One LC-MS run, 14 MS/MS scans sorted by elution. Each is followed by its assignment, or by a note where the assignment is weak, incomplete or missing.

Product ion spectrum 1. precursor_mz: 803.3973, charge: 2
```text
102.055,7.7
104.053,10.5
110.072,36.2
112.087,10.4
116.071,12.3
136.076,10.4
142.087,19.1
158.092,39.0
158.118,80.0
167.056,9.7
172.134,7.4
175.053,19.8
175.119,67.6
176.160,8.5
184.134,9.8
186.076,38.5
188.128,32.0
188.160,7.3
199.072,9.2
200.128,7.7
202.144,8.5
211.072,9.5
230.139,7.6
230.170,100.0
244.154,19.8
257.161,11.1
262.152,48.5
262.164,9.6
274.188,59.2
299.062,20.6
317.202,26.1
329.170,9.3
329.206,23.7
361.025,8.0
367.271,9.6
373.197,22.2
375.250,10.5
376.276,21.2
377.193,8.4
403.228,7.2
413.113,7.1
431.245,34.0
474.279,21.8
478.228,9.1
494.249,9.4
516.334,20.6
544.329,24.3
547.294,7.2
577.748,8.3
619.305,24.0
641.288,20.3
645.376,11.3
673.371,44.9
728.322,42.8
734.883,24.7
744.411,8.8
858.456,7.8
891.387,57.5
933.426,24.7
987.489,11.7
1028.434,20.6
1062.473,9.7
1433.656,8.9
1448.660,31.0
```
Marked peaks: 175.119 = y1; 274.188 = y2; 403.228 = y3; 619.305 = y5; 933.426 = y8; 1062.473 = y9; 317.202 = b1; 431.245 = b2; 544.329 = b3; 673.371 = b4; 744.411 = b5; 858.456 = b6; 987.489 = b7; 158.092 = y1-NH3; 257.161 = y2-NH3; 516.334 = a3; 645.376 = a4; 102.055 = immonium E; 112.087 = immonium R-NH3; 230.170 = cleaved tag
ID: (+229.16)-SNIEANESEEVR, probability 0.99
Precursor neutral mass: 1604.780 Da; Order not shown by the fragments: S8-E9

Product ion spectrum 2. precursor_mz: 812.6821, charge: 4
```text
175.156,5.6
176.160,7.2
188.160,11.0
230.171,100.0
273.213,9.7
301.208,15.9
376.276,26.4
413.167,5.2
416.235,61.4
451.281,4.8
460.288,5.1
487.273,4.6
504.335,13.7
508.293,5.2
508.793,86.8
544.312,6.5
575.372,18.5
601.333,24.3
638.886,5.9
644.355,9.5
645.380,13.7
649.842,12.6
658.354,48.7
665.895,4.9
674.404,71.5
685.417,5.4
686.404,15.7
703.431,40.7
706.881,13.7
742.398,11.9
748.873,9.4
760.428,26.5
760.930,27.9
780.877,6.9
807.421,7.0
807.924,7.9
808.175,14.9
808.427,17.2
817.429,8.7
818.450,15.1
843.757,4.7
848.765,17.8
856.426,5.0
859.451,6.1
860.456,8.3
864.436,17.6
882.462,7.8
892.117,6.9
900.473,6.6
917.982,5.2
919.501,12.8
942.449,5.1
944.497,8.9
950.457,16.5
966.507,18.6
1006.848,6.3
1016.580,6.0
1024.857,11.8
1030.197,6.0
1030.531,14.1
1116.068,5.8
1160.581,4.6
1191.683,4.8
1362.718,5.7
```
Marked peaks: 376.276 = y1; 504.335 = y2; 575.372 = y3; 703.431 = y4; 818.450 = y5; 919.501 = y6; 638.886 = y7++; 674.404 = y8++; 760.428 = y10++; 882.462 = y12++; 917.982 = y13++; 966.507 = y14++; 1116.068 = y17++; 944.497 = y21+++; 301.208 = b1; 416.235 = b2; 487.273 = b3; 451.281 = b5++; 1016.580 = b6; 508.793 = b6++; 544.312 = b7++; 601.333 = b8++; 658.354 = b9++; 706.881 = b10++; 742.398 = b11++; 864.436 = b13++; 950.457 = b15++; 848.765 = b19+++; 685.417 = y4-H2O; 686.404 = y4-NH3; 665.895 = y8-NH3++; 649.842 = b9-NH3++; 273.213 = a1; 807.924 = prec-H2O++++; 808.175 = prec-NH3++++; 413.167 = internal PAEN(+0.98); 645.380 = internal DAK(+229.16)T; 230.171 = cleaved tag; 760.930 = y10++ 13C; 808.427 = prec-NH3++++ 13C
ID: (+229.16)-ADAGK(+229.16)DANNPAEN(+0.98)GDAK(+229.16)TDQAQK(+229.16) selected as M+1, probability 0.90
Precursor neutral mass: 3246.699 Da (M+1 peak); Order not shown by the fragments: G4-K5, E12-N13, G14-D15

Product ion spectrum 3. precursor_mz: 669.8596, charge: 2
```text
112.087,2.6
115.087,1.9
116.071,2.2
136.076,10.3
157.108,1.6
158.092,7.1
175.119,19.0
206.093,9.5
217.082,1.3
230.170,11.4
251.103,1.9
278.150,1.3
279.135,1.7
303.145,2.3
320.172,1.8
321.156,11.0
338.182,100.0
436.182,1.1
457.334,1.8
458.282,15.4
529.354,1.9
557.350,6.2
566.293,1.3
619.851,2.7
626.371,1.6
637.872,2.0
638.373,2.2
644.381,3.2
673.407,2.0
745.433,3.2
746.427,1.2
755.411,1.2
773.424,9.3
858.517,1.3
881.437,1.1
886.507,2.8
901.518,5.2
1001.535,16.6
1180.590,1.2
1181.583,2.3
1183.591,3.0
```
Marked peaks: 175.119 = y1; 338.182 = y2; 566.293 = y4; 881.437 = y7; 458.282 = b1; 557.350 = b2; 644.381 = b3; 773.424 = b4; 886.507 = b5; 1001.535 = b6; 157.108 = y1-H2O; 158.092 = y1-NH3; 320.172 = y2-H2O; 321.156 = y2-NH3; 436.182 = y3-NH3; 626.371 = b3-H2O; 755.411 = b4-H2O; 529.354 = a2; 745.433 = a4; 858.517 = a5; 217.082 = internal SE; 112.087 = immonium R-NH3; 136.076 = immonium Y; 230.170 = cleaved tag
ID: (+229.16)-K(+100.02)VSEIDYR, probability 0.90
Precursor neutral mass: 1337.705 Da; Order not shown by the fragments: none

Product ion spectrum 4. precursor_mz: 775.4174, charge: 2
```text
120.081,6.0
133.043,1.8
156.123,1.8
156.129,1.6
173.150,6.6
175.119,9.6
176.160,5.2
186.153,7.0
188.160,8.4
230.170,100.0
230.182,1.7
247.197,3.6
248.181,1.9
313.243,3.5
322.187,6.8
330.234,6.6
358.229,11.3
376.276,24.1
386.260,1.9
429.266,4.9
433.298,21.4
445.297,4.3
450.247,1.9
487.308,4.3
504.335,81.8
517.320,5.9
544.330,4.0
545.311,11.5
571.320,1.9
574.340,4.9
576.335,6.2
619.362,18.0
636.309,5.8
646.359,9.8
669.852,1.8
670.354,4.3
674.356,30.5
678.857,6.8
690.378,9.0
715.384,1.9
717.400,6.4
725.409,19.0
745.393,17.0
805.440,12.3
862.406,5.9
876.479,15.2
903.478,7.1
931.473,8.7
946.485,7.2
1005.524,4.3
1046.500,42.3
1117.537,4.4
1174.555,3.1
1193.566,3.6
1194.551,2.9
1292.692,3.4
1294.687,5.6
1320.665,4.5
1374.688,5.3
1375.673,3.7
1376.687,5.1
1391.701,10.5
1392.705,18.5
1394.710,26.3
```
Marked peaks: 376.276 = y1; 433.298 = y2; 504.335 = y3; 619.362 = y4; 805.440 = y5; 876.479 = y6; 1005.524 = y7; 545.311 = b2; 674.356 = b3; 745.393 = b4; 931.473 = b5; 1046.500 = b6; 1117.537 = b7; 1174.555 = b8; 487.308 = y3-NH3; 517.320 = a2; 646.359 = a3; 717.400 = a4; 903.478 = a5; 230.170 = cleaved tag
ID: (+229.16)-SK(+100.02)EAWDAGK(+229.16), probability 0.90
Precursor neutral mass: 1548.820 Da; Order not shown by the fragments: S1-K2

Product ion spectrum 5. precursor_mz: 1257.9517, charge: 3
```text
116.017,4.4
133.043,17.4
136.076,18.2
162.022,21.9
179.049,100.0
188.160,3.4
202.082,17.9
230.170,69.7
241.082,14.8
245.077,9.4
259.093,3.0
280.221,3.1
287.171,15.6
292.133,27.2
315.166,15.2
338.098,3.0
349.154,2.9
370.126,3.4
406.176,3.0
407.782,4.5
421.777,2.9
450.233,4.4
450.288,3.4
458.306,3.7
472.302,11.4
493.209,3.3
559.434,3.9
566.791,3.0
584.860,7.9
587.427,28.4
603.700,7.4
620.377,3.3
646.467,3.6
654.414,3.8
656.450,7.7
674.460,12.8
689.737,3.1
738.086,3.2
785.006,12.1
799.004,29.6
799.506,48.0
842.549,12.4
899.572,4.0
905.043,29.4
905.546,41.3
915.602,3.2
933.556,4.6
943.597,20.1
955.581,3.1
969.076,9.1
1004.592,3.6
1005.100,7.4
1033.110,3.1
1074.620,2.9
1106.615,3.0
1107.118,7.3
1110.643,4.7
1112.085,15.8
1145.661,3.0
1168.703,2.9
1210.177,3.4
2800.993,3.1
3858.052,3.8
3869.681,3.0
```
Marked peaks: 179.049 = y1; 292.133 = y2; 349.154 = y3; 406.176 = y4; 493.209 = y5; 587.427 = b1; 674.460 = b2; 842.549 = b4; 421.777 = b4++; 943.597 = b5; 472.302 = b5++; 1168.703 = b7; 584.860 = b7++; 620.377 = b8++; 799.004 = b9++; 905.043 = b11++; 933.556 = b12++; 969.076 = b13++; 1004.592 = b14++; 1033.110 = b15++; 1106.615 = b16++; 656.450 = b2-H2O; 559.434 = a1; 646.467 = a2; 915.602 = a5; 202.082 = internal SGG; 241.082 = internal EE-H2O; 245.077 = internal ED; 259.093 = internal EE; 315.166 = internal SGGL; 654.414 = internal PQAK(+229.16); 133.043 = immonium C(cam); 136.076 = immonium Y; 230.170 = cleaved tag; 799.506 = b9++ 13C; 905.546 = b11++ 13C; 1005.100 = b14++ 13C; 1107.118 = b16++ 13C
ID: (+229.16)-K(+229.16)SPATPQAK(+229.16)PDGAAGM(+15.99)AAEEEEDEYSGGLC(+57.02) selected as M+2, probability 0.99
Precursor neutral mass: 3770.833 Da (M+2 peak); Order not shown by the fragments: P3-A4, P6-Q7, P10-D11, A17-Y25

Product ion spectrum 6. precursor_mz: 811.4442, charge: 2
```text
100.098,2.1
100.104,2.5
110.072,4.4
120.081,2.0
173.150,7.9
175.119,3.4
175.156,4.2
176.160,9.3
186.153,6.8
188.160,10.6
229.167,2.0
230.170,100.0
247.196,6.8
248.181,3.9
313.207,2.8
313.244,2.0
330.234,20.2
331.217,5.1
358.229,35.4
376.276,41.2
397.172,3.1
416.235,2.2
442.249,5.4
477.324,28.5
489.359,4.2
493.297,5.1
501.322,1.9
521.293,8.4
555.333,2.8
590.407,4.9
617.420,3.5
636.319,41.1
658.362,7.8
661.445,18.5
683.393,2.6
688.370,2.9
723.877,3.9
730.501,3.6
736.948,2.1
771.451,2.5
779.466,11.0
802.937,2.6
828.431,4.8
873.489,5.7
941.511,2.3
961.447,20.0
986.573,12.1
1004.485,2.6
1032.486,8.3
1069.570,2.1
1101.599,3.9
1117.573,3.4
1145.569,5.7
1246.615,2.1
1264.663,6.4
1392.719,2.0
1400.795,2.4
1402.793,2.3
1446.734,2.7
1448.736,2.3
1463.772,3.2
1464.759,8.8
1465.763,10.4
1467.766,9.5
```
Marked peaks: 376.276 = y1; 477.324 = y2; 590.407 = y3; 661.445 = y4; 873.489 = y6; 986.573 = y7; 1101.599 = y8; 1264.663 = y9; 358.229 = b1; 521.293 = b2; 636.319 = b3; 961.447 = b6; 1032.486 = b7; 1145.569 = b8; 1246.615 = b9; 330.234 = a1; 493.297 = a2; 1004.485 = a7; 1117.573 = a8; 802.937 = prec-NH3++; 397.172 = internal ID(-18.01)DA; 230.170 = cleaved tag
ID: (+229.16)-QYDID(-18.01)DAITK(+229.16), probability 0.50; (+229.16)-QYDIDD(-18.01)AITK(+229.16), probability 0.40
Too few site-determining ions to place the modification firmly.
Precursor neutral mass: 1620.874 Da

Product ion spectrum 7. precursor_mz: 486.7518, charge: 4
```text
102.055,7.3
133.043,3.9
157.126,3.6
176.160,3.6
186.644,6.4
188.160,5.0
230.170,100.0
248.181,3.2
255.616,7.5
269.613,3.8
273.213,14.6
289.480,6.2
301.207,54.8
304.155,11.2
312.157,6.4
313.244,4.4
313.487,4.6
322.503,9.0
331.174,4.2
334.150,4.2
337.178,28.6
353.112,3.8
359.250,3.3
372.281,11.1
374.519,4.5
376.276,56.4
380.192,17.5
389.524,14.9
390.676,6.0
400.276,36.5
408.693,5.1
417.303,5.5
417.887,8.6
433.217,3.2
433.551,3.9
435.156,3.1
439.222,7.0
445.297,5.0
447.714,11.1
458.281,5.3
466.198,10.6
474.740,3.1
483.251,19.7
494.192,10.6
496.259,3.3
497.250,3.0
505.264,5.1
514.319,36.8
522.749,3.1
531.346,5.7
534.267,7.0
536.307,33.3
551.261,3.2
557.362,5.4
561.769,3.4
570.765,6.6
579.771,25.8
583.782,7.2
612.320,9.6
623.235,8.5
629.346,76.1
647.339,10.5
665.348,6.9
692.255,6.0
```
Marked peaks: 376.276 = y1; 536.307 = y2; 408.693 = y4++; 522.749 = y6++; 301.207 = b1; 400.276 = b2; 514.319 = b3; 629.346 = b4; 359.250 = y1-NH3; 612.320 = b4-NH3; 273.213 = a1; 372.281 = a2; 102.055 = immonium E; 133.043 = immonium C(cam); 230.170 = cleaved tag
ID: (+229.16)-AVNDLGTVEIEC(+57.02)K(+229.16) with a calcium ion in place of two protons (+37.947 Da) (unlocalised), probability 0.90
Precursor neutral mass: 1942.978 Da

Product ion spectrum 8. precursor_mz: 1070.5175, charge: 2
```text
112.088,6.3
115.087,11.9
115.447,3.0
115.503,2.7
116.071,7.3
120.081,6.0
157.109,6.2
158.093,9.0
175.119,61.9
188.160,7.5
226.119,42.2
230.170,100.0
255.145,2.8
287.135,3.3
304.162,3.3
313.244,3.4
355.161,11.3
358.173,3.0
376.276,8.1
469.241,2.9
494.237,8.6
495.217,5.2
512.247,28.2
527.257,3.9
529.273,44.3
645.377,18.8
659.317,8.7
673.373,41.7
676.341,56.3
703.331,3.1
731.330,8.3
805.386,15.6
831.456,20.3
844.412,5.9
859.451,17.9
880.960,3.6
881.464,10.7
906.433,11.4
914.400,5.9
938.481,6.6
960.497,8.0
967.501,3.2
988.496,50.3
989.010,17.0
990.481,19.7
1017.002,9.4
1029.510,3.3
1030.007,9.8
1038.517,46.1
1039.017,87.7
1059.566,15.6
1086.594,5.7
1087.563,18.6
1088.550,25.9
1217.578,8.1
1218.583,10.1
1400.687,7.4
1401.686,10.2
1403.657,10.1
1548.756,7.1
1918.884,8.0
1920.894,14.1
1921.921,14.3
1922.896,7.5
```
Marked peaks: 175.119 = y1; 304.162 = y2; 529.273 = y4; 676.341 = y5; 805.386 = y6; 906.433 = y7; 673.373 = b3; 859.451 = b4; 988.496 = b5; 1087.563 = b6; 157.109 = y1-H2O; 158.093 = y1-NH3; 287.135 = y2-NH3; 512.247 = y4-NH3; 659.317 = y5-NH3; 1403.657 = y11-CH4SO; 1217.578 = b7-NH3; 1400.687 = b9-CH4SO; 645.377 = a3; 831.456 = a4; 960.497 = a5; 1059.566 = a6; 1038.517 = prec-CH4SO++; 355.161 = internal PQE; 112.088 = immonium R-NH3; 120.081 = immonium F; 230.170 = cleaved tag; 1039.017 = prec-CH4SO++ 13C; 1218.583 = b7-NH3 13C; 1401.686 = b9-CH4SO 13C
ID: (+229.16)-TNK(+100.02)WEVM(+15.99)TEFPQER, probability 0.90
Precursor neutral mass: 2139.020 Da; Order not shown by the fragments: T1-K3, P11-Q12

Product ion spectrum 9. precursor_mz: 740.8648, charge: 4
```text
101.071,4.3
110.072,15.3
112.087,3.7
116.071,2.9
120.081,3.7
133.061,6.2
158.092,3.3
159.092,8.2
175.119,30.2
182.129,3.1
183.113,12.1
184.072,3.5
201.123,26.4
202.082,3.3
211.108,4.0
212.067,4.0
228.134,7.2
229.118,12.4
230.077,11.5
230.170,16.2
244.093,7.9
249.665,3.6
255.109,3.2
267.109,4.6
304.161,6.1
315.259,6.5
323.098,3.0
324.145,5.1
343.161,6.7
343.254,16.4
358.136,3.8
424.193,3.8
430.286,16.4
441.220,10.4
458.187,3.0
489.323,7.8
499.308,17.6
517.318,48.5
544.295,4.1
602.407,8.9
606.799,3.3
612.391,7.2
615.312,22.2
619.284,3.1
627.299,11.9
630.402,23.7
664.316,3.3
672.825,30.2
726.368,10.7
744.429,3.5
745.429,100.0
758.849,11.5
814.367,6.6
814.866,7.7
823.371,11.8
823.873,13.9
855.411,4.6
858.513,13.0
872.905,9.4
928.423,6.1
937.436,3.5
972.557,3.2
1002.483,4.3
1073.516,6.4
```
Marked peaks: 175.119 = y1; 304.161 = y2; 441.220 = y3; 627.299 = y4; 726.368 = y5; 855.411 = y6; 1002.483 = y7; 1073.516 = y8; 615.312 = y9++; 672.825 = y10++; 758.849 = y12++; 823.371 = y13++; 872.905 = y14++; 343.254 = b1; 430.286 = b2; 517.318 = b3; 630.402 = b4; 745.429 = b5; 858.513 = b6; 972.557 = b7; 158.092 = y1-NH3; 424.193 = y3-NH3; 606.799 = y9-NH3++; 664.316 = y10-NH3++; 814.367 = y13-H2O++; 928.423 = y15-NH3++; 499.308 = b3-H2O; 612.391 = b4-H2O; 315.259 = a1; 489.323 = a3; 602.407 = a4; 183.113 = internal SI-H2O; 201.123 = internal SI; 202.082 = internal ND-CO; 228.134 = internal LN; 229.118 = internal ID; 230.077 = internal ND; 244.093 = internal DQ; 267.109 = internal HE; 324.145 = internal WH; 343.161 = internal DLN; 358.136 = internal NDQ; 458.187 = internal DLND; 101.071 = immonium Q; 110.072 = immonium H; 112.087 = immonium R-NH3; 120.081 = immonium F; 159.092 = immonium W; 230.170 = cleaved tag; 814.866 = y13-H2O++ 13C; 823.873 = y13++ 13C
ID: (+229.16)-LSSIDLNDQVEGDDRAFEVWHER selected as M+1, probability 0.95; (+229.16)-LSSIDLNDQ(+0.98)VEGDDRAFEVWHER, probability 0.05
The 1 Da shift has two readings: isotope or deamidation.
Precursor neutral mass: 2959.430 Da (M+1 peak); Order not shown by the fragments: D8-Q9, G12-D13

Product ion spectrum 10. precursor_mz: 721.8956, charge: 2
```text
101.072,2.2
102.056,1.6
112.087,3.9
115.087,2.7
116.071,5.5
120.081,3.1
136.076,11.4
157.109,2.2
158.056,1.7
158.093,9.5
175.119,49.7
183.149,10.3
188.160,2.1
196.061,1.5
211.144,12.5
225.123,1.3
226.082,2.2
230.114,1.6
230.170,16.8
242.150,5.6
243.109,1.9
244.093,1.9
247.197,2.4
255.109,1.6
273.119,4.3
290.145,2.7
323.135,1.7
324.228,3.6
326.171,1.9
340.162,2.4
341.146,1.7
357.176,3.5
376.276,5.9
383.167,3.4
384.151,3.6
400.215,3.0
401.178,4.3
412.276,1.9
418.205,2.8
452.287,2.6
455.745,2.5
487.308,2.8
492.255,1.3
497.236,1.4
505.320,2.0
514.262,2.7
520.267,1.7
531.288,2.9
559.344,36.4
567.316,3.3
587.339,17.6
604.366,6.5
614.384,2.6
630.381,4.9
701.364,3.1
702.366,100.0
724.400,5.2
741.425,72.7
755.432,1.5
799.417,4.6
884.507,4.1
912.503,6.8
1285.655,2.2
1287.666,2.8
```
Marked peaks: 175.119 = y1; 290.145 = y2; 418.205 = y3; 531.288 = y4; 741.425 = y6; 587.339 = b3; 702.366 = b4; 799.417 = b5; 912.503 = b6; 157.109 = y1-H2O; 158.093 = y1-NH3; 273.119 = y2-NH3; 401.178 = y3-NH3; 514.262 = y4-NH3; 724.400 = y6-NH3; 412.276 = a2; 559.344 = a3; 884.507 = a6; 183.149 = internal PI-CO; 211.144 = internal PI; 242.150 = internal IQ; 244.093 = internal QD; 324.228 = internal PII; 326.171 = internal DPI; 357.176 = internal IQD; 452.287 = internal PIIQ; 567.316 = internal PIIQD; 101.072 = immonium Q; 112.087 = immonium R-NH3; 120.081 = immonium F; 230.170 = cleaved tag
ID: (+229.16)-D(-18.01)LFDPIIQDR, probability 0.85
Precursor neutral mass: 1441.777 Da; Order not shown by the fragments: D1-F3

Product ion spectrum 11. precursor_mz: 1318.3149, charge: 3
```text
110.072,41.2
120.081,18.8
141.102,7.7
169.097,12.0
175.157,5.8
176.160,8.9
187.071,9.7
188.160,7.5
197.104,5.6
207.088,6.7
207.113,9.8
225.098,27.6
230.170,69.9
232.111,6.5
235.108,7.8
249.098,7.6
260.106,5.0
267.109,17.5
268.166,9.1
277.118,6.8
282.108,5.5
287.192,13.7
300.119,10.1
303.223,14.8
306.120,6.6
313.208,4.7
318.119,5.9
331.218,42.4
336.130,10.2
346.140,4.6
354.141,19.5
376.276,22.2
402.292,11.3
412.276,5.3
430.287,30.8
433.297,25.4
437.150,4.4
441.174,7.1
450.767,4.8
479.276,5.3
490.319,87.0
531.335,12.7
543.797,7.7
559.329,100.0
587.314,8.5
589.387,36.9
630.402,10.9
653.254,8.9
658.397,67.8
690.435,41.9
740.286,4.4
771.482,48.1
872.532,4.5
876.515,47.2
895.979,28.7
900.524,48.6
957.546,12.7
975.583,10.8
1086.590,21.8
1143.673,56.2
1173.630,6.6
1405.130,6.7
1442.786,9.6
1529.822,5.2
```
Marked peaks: 376.276 = y1; 433.297 = y2; 490.319 = y3; 589.387 = y4; 690.435 = y5; 876.515 = y6; 975.583 = y7; 1143.673 = y9; 1442.786 = y12; 1529.822 = y13; 331.218 = b1; 430.287 = b2; 559.329 = b3; 658.397 = b4; 771.482 = b5; 900.524 = b6; 957.546 = b7; 1086.590 = b8; 1173.630 = b9; 412.276 = b2-H2O; 303.223 = a1; 402.292 = a2; 531.335 = a3; 630.402 = a4; 872.532 = a6; 141.102 = internal PA-CO; 169.097 = internal PA; 187.071 = internal EG; 197.104 = internal SH-CO; 207.088 = internal SH-H2O; 207.113 = internal SF-CO; 225.098 = internal SH; 232.111 = internal C(+57.02)V-CO; 235.108 = internal SF; 249.098 = internal HE-H2O; 260.106 = internal C(+57.02)V; 267.109 = internal HE; 268.166 = internal PAV; 277.118 = internal FE; 282.108 = internal PSD-H2O; 300.119 = internal PSD; 336.130 = internal SHE-H2O; 354.141 = internal SHE; 437.150 = internal FEC(+57.02); 441.174 = internal SHES; 110.072 = immonium H; 120.081 = immonium F; 230.170 = cleaved tag
ID: (+229.16)-TVEVLEGESC(+57.02)SFEC(+57.02)VLSHESPSDPAVWTVGGK(+229.16) selected as M+2, probability 0.99
Precursor neutral mass: 3951.923 Da (M+2 peak); Order not shown by the fragments: C10-E19, P21-D23, P24-A25

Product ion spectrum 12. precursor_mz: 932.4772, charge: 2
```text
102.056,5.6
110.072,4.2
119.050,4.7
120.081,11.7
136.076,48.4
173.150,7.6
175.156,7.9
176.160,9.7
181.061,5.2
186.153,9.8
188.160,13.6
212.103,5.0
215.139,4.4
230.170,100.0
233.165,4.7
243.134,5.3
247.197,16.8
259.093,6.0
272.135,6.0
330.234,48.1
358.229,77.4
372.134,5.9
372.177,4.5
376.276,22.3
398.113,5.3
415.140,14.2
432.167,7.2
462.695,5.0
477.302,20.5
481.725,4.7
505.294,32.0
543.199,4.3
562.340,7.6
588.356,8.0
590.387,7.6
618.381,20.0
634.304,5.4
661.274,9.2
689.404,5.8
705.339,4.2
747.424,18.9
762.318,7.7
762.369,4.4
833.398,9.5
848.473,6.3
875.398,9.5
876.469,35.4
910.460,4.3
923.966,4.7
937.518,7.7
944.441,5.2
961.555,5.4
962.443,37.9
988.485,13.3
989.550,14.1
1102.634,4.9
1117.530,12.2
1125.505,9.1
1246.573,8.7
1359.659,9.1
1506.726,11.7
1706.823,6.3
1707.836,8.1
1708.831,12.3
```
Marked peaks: 272.135 = y2; 432.167 = y3; 661.274 = y5; 762.318 = y6; 875.398 = y7; 988.485 = y8; 1117.530 = y9; 1246.573 = y10; 1359.659 = y11; 1506.726 = y12; 358.229 = b1; 505.294 = b2; 618.381 = b3; 747.424 = b4; 876.469 = b5; 989.550 = b6; 1102.634 = b7; 415.140 = y3-NH3; 543.199 = y4-NH3; 330.234 = a1; 477.302 = a2; 590.387 = a3; 848.473 = a5; 961.555 = a6; 923.966 = prec-NH3++; 215.139 = internal LT; 243.134 = internal LE; 259.093 = internal EE; 372.177 = internal LEE; 102.056 = immonium E; 120.081 = immonium F; 230.170 = cleaved tag
ID: (+229.16)-QFLEELLTTQC(+57.02)D(-18.01)R, probability 0.80
Precursor neutral mass: 1862.940 Da

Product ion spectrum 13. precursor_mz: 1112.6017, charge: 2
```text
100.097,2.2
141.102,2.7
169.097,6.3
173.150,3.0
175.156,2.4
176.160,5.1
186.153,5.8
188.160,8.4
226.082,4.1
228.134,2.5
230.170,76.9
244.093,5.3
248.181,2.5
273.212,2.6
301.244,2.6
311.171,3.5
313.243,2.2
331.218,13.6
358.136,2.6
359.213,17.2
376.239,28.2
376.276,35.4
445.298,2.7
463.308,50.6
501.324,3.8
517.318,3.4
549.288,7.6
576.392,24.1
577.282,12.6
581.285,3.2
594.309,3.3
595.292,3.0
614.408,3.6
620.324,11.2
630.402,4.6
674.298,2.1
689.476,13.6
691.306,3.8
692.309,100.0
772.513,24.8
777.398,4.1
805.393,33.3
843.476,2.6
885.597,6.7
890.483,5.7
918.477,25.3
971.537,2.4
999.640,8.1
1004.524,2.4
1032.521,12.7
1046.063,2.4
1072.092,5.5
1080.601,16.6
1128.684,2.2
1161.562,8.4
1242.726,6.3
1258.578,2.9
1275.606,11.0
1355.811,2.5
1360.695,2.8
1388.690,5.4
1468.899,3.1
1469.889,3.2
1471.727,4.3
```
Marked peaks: 376.276 = y1; 463.308 = y2; 576.392 = y3; 689.476 = y4; 359.213 = b1; 577.282 = b2; 692.309 = b3; 805.393 = b4; 918.477 = b5; 1032.521 = b6; 1161.562 = b7; 1275.606 = b8; 1388.690 = b9; 445.298 = y2-H2O; 772.513 = y5-CH4SO; 885.597 = y6-CH4SO; 999.640 = y7-CH4SO; 1128.684 = y8-CH4SO; 1242.726 = y9-CH4SO; 1355.811 = y10-CH4SO; 1468.899 = y11-CH4SO; 674.298 = b3-H2O; 1258.578 = b8-NH3; 1471.727 = b10-CH4SO; 331.218 = a1; 549.288 = a2; 777.398 = a4; 890.483 = a5; 1004.524 = a6; 1360.695 = a9; 1080.601 = prec-CH4SO++; 226.082 = internal NE-H2O; 228.134 = internal LN; 244.093 = internal NE; 358.136 = internal NEN; 230.170 = cleaved tag
ID: (+229.16)-EW(+31.99)DLLNENIM(+15.99)LLSK(+229.16), probability 0.90
Precursor neutral mass: 2223.189 Da; Order not shown by the fragments: none

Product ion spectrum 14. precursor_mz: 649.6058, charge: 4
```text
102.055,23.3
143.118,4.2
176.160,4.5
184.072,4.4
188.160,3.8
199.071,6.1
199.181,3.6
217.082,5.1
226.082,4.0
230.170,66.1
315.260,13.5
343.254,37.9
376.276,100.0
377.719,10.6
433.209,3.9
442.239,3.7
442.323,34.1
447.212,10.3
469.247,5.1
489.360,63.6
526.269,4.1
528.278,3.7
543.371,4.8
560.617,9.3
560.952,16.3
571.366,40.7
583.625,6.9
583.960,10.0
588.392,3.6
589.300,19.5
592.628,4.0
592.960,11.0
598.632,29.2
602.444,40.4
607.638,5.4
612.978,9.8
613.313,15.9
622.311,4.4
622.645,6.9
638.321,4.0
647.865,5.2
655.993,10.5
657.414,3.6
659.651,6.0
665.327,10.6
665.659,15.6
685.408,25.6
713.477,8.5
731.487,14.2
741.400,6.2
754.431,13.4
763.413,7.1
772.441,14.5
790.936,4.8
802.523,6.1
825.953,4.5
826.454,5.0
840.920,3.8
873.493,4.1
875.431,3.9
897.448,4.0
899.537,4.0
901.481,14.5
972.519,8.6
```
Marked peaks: 376.276 = y1; 489.360 = y2; 602.444 = y3; 731.487 = y4; 802.523 = y5; 343.254 = b1; 442.323 = b2; 571.366 = b3; 685.408 = b4; 772.441 = b5; 901.481 = b6; 972.519 = b7; 713.477 = y4-H2O; 899.537 = y6-NH3; 754.431 = b5-H2O; 315.260 = a1; 543.371 = a3; 657.414 = a4; 873.493 = a6; 199.071 = internal SE-H2O; 217.082 = internal SE; 102.055 = immonium E; 230.170 = cleaved tag
ID: (+229.16)-IVENSEAVTEILNNAELLK(+229.16) with a calcium ion in place of two protons (+37.947 Da) (unlocalised), probability 0.90
Precursor neutral mass: 2594.394 Da

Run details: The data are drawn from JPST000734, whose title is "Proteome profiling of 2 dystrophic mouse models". The sample was sourced from Mus musculus. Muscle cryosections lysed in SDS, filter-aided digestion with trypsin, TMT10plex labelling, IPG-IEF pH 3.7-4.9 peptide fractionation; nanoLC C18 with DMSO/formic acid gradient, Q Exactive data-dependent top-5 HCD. Digestion was done with trypsin. Mass spectrometer Q Exactive, fragmentation HCD.